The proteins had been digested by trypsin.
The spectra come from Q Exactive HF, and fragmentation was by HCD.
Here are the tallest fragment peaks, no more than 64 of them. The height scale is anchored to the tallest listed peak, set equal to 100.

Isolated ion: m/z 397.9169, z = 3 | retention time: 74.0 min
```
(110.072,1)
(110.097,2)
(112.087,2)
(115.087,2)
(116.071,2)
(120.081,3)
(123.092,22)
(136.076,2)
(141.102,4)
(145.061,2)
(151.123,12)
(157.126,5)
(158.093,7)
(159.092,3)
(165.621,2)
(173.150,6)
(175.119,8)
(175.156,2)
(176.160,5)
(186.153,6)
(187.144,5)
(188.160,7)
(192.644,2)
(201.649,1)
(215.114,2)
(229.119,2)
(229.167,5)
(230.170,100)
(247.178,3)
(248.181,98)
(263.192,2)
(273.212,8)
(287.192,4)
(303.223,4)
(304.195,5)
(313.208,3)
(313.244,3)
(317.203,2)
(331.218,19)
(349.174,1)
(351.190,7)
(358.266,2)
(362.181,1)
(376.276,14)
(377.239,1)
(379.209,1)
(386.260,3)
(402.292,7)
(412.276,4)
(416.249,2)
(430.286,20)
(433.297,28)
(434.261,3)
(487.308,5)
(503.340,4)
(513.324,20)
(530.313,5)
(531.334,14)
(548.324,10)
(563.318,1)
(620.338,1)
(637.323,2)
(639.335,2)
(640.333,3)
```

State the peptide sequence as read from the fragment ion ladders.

Since the precursor at m/z 397.9169 has charge 3+, its neutral mass is 1190.729 Da.

We read the y series from the C-terminus, starting from water plus a proton (19.018):
y1 376.276: +357.258 = K(+229.16)
y2 433.297: +57.021 = G
y3 548.324: +115.027 = D
The last y ion falls 643.41 short of MH+, which corresponds to a gap of unknown composition

b ladder (N-terminus first), start = proton (1.007):
b1 331.218: +330.211 = T with the terminal +229.16
b2 430.286: +99.068 = V
b3 531.334: +101.048 = T

Across the two ladders, b 531.334 to the complement of y 548.324: 113.09 = L/I

The peptide [TMT6plex]-TVTLDGK[TMT6plex] is the match, with a theoretical mass of 1190.728 Da. The steps do not tell L from I, so the letters chosen there are not shown by the ladders.

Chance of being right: 0.99
Identified fragments: tag ion 230.170, a(1) 303.223, b(1) 331.218, y(1)-H2O 358.266, y(1) 376.276, a(2) 402.292, b(2)-H2O 412.276, b(2) 430.286, y(2) 433.297, a(3) 503.340, b(3)-H2O 513.324, y(3)-H2O 530.313, b(3) 531.334, y(3) 548.324